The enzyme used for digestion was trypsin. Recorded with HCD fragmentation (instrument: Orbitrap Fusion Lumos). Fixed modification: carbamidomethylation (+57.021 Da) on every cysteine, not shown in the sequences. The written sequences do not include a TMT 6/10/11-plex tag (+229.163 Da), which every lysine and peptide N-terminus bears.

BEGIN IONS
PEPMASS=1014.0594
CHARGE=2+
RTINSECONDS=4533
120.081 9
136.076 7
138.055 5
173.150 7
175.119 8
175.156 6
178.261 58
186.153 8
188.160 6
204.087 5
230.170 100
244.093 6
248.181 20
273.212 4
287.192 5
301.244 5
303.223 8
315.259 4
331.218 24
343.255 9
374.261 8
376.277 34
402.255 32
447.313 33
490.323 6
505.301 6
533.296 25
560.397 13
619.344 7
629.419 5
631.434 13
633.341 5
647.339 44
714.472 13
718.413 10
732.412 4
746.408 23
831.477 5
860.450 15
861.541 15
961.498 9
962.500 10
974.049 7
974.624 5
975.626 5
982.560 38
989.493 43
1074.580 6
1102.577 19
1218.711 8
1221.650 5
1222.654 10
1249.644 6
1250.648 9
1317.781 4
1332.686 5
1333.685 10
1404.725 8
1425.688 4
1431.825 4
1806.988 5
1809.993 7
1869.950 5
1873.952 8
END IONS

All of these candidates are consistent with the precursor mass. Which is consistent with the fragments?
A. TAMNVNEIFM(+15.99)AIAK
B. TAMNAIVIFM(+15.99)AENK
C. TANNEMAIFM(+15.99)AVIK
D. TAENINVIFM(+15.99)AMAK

It is A, TAMNVNEIFM(+15.99)AIAK.

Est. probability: 0.99
Assignments:
  120.081 F immonium
  230.170 cleaved tag
  244.093 int NE
  303.223 a1
  331.218 b1
  374.261 a2
  376.277 y1
  402.255 b2
  447.313 y2
  505.301 a3
  533.296 b3
  560.397 y3
  619.344 a4
  631.434 y4
  647.339 b4
  714.472 y5-CH4SO
  718.413 a5
  746.408 b5
  860.450 b6
  861.541 y6-CH4SO
  961.498 a7
  962.500 a7 isotope
  974.624 y7-CH4SO
  975.626 y7-CH4SO isotope
  989.493 b7
  1074.580 a8
  1102.577 b8
  1221.650 a9
  1249.644 b9
  1332.686 b10-CH4SO